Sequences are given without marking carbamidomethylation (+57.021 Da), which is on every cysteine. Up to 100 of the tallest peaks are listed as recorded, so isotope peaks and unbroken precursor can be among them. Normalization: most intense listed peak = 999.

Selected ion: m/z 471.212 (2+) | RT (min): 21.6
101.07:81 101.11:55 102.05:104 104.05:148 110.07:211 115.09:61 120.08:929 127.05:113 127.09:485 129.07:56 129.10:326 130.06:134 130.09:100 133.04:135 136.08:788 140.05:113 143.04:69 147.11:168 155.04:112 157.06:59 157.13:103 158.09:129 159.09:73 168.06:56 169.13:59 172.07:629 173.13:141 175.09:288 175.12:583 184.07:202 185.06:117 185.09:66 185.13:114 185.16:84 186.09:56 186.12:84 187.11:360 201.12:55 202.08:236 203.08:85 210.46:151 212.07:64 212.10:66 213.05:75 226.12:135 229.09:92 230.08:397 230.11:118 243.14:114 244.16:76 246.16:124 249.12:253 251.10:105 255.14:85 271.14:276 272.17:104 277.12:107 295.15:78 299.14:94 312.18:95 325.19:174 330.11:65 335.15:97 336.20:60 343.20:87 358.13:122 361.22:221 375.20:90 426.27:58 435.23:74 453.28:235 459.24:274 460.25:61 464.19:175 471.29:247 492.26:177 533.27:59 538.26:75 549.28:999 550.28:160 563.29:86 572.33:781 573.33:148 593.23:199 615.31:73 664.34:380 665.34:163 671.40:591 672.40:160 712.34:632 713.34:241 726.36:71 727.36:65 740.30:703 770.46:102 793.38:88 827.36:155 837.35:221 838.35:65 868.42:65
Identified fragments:
  175.12 y1+ +R
  361.22 y3+ +SV
  492.26 y4+ +M
  549.28 y5+ +G
  712.34 y6+ +Y
  827.36 y7+ +D
  230.08 b2+ +ND
  158.09 y1-NH3+
  212.07 b2-H2O+
  213.05 b2-NH3+
  202.08 a2+
  104.05 imm. M
  136.08 imm. Y
  203.08 a2+ M+1
  550.28 y5+ M+1
  713.34 y6+ M+1
Candidate sequences:
- NDYGMSVR (confidence 99%)
Elemental formula: C38H60N12O14S | Monoisotopic mass: 940.4073 Da | Explained intensity: 27% | Backbone bonds with an ion: 6 of 7 | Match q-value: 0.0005 | From protein: Cytochrome c oxidase subunit 5A, mitochondrial (LOC116286447, A0A6P8GZ86) | Position in protein: 87-94 | Specificity: one end was not made by the enzyme | Residues whose order the peaks leave open: S6-V7

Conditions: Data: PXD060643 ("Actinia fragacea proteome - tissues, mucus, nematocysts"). Sample species: Actinia fragacea. Experimental condition: extract: SDT buffer protein extract, trypsin digest. Proteins were digested with trypsin. Data were collected on Q Exactive HF.